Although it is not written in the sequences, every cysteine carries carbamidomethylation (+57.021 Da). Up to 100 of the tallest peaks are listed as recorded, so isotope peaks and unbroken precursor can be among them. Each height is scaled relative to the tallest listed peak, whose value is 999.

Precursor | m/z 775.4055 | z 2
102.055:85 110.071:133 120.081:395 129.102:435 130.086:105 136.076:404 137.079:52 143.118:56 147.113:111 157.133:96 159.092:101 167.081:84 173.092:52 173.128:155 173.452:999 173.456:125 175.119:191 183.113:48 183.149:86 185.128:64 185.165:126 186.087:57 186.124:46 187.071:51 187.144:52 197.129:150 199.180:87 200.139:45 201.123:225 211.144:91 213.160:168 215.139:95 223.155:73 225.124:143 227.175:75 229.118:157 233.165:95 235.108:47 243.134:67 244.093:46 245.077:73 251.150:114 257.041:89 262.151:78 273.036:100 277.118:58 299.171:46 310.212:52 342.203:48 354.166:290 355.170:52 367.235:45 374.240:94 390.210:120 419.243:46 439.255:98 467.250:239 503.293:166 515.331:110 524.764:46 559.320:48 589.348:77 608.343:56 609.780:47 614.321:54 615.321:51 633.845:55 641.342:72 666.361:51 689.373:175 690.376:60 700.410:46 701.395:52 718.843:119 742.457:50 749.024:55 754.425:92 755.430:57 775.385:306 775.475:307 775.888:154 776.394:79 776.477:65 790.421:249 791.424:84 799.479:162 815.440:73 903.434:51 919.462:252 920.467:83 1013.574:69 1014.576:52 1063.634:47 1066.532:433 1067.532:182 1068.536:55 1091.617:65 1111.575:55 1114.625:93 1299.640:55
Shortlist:
* QIEIFETWIQSR [near certain, 99%]
Modifications: none | Matched intensity: 30% | Backbone bonds with an ion: 8 of 11 | Protein match: Argininosuccinate lyase (argH, A0AA86DZ44) | Residues: 449-460 | Order not shown by the fragments: Q1-I4
Fragment annotation: 175.119 is y1+ | 262.151 is y2+ | 390.210 is y3+ | 503.293 is y4+ | 689.373 is y5+ | 790.421 is y6+ | 919.462 is y7+ | 1066.532 is y8+ | 524.764 is y8-H2O++ | 225.124 is b2-NH3+ | 354.166 is b3-NH3+ | 467.250 is b4-NH3+ | 614.321 is b5-NH3+ | 102.055 is immonium E | 120.081 is immonium F | 159.092 is immonium W | 355.170 is b3-NH3+ isotope | 690.376 is y5+ isotope | 791.424 is y6+ isotope | 920.467 is y7+ isotope | 1067.532 is y8+ isotope | 1068.536 is y8+ 2nd isotope

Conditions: The study's record names Sulfurospirillum multivorans and Sulfurospirillum cavolei NBRC 109482. Cells lysed by bead mill; crude extract run briefly into SDS gel, band excised, reduced, alkylated, trypsin digested, ZipTip desalted; nano-LC C18 90 min gradient, Orbitrap Fusion DDA with HCD. Recorded for this sample: material: cells; extract: crude extract, short SDS gel cleanup. For digestion, trypsin was used. Fragment spectra were generated by HCD and measured on Orbitrap Fusion.